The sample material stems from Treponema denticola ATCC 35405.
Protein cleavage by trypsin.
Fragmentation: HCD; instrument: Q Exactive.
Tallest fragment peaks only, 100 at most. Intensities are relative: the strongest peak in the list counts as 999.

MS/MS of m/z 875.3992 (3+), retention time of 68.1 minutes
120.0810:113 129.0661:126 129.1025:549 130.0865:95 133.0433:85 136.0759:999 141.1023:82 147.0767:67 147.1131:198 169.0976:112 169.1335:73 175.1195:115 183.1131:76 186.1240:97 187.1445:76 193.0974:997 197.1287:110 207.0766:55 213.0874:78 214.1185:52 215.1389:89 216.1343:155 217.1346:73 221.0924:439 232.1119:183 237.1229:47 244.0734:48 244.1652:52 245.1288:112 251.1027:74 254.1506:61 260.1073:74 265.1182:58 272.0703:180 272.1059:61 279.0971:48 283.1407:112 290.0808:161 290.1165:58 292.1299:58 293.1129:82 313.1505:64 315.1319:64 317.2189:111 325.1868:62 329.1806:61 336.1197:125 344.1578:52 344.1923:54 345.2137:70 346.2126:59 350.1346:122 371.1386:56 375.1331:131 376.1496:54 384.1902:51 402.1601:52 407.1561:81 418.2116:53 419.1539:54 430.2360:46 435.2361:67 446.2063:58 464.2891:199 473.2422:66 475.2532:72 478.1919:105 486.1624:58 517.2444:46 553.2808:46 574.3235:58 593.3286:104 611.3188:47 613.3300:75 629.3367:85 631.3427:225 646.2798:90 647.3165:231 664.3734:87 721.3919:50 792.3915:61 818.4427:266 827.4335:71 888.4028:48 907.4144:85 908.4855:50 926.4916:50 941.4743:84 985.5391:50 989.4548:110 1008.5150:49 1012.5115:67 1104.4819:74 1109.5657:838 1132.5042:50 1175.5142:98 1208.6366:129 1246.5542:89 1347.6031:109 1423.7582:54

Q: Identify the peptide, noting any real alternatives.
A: GYEC(+57.02)VDYGAADSKVPANYAEFGLK
How sure: fairly confident, 90%

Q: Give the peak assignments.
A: {"y(1)": 147.1131, "y(3)": 317.2189, "y(4)": 464.2891, "y(5)": 593.3286, "y(6)": 664.3734, "y(7)": 827.4335, "y(8)": 941.4743, "y(9)": 1012.5115, "y(10)": 1109.5657, "y(11)": 1208.6366, "y(13)": 1423.7582, "b(2)": 221.0924, "b(3)": 350.1346, "y(1)-H2O": 129.1025, "y(1)-NH3": 130.0865, "a(2)": 193.0974, "internal PAN": 283.1407, "internal YGA": 292.1299, "internal GAAD": 315.1319, "internal DYG": 336.1197, "internal C(+57.02)VD": 375.1331, "internal DYGA": 407.1561, "internal PANY": 446.2063, "internal NYAE": 478.1919, "internal PANYA": 517.2444, "internal PANYAE": 646.2798, "imm(F)": 120.0810, "imm(C(cam))": 133.0433, "imm(Y)": 136.0759}

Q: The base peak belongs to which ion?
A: It is imm(Y) at m/z 136.0759: the immonium ion of tyrosine.

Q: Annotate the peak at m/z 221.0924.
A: The m/z 221.0924 peak is b(2), meaning the first 2 residues (GY), charge 1+.

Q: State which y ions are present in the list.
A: y1, y3, y4, y5, y6, y7, y8, y9, y10, y11 and y13.